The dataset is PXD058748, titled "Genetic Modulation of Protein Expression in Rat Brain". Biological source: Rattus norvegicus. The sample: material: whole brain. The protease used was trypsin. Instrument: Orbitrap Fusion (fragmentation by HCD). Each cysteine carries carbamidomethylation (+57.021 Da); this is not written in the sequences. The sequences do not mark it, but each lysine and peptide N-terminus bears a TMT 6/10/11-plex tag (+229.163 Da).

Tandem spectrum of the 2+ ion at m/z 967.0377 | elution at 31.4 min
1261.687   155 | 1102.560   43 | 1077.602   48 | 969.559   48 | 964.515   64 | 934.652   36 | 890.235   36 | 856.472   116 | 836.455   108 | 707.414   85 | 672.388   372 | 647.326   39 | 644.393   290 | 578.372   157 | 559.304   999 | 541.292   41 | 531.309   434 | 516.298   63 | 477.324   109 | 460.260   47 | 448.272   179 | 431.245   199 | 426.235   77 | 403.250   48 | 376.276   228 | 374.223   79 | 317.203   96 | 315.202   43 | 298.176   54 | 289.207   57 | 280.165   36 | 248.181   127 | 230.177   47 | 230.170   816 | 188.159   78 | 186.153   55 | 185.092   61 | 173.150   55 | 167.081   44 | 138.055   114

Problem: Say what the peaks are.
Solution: {"167.081": "int PS-18", "185.092": "int PS", "230.170": "intact tag", "280.165": "int LPS-18", "289.207": "a1", "298.176": "int LPS", "317.203": "b1", "374.223": "b2", "376.276": "y1", "403.250": "a3", "426.235": "int QLPS", "431.245": "b3", "477.324": "y2", "531.309": "a4", "541.292": "b4-18", "559.304": "b4", "578.372": "y3", "644.393": "a5", "672.388": "b5", "707.414": "y4", "836.455": "y5", "856.472": "b7", "964.515": "y6", "969.559": "b8", "1077.602": "y7", "1261.687": "y9"}

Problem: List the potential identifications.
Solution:
1. SGGQLPSLQEETTK (confidence 0.99)

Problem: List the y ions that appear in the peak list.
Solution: y1, y2, y3, y4, y5, y6, y7 and y9.